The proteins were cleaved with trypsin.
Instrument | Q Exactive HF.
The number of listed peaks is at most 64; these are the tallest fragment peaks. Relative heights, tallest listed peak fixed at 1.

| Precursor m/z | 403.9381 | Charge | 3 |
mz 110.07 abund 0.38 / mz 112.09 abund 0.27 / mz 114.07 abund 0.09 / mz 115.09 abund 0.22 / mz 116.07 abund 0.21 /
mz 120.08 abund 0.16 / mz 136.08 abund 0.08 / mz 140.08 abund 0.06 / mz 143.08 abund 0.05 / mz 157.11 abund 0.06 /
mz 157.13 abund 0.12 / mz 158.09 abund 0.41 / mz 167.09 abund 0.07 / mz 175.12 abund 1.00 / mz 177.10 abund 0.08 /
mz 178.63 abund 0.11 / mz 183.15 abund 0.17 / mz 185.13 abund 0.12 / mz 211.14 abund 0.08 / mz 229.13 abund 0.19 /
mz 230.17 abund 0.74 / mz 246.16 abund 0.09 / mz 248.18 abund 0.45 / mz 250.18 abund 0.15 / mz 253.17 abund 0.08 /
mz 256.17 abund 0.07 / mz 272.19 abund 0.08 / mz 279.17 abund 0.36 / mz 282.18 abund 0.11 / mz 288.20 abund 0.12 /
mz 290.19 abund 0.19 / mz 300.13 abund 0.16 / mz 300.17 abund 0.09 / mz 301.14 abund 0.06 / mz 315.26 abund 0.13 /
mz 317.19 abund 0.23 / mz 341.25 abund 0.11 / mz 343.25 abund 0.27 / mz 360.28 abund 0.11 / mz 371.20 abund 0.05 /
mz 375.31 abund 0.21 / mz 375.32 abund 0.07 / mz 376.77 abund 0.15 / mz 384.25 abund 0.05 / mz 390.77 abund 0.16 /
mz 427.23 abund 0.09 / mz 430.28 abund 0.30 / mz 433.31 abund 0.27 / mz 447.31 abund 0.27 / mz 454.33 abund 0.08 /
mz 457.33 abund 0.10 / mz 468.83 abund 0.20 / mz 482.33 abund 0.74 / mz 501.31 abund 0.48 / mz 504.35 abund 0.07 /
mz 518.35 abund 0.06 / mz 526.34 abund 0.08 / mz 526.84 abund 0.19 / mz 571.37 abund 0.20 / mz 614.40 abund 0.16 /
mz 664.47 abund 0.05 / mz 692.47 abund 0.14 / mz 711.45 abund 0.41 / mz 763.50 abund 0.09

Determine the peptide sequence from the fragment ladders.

Since the precursor at m/z 403.9381 has charge 3+, its neutral mass is 1208.792 Da.

y ions in order from the C-terminus, measured from water plus a proton (19.018):
y1 175.12: +156.10 = R
y2 246.16: +71.04 = A
y3 317.19: +71.03 = A
y4 430.28: +113.09 = L/I
y5 501.31: +71.03 = A
y6 614.40: +113.09 = L/I
y7 711.45: +97.05 = P
Going from the last y ion to the whole peptide (MH+): 498.35 = tentatively L/I + R, after taking off the terminal +229.16, order unknown

That gives {498.35}PLALAAR; these steps do not settle the rest. Read L as L or I.

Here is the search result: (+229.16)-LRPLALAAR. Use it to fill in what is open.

- (+229.16)-LR: calculated 498.348, observed 498.35
The whole peptide comes to 1208.792 Da, against 1208.792 measured.

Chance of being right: 99%
Assigned peaks: 175.12 y(1) | 482.33 b(2)-NH3 | 230.17 intact tag | 501.31 y(5) | 711.45 y(7) | 158.09 y(1)-NH3 | 430.28 y(4) | 447.31 b(6)++ | 343.25 b(1) | 112.09 Imm-R-NH3 | 317.19 y(3) | 115.09 AA-CO internal | 229.13 y(2)-NH3 | 290.19 b(3)-NH3++ | 183.15 PL-CO internal | 614.40 y(6) | 390.77 b(5)++ | 250.18 b(2)++ | 692.47 b(4)-NH3 | 315.26 a(1) | 157.13 LA-CO internal | 185.13 LA internal | 282.18 PLA internal | 300.17 y(3)-NH3 | 763.50 b(5)-NH3 | 246.16 y(2) | 211.14 PL internal | 256.17 ALA internal | 157.11 y(1)-H2O | 518.35 b(8)++ | 143.08 AA internal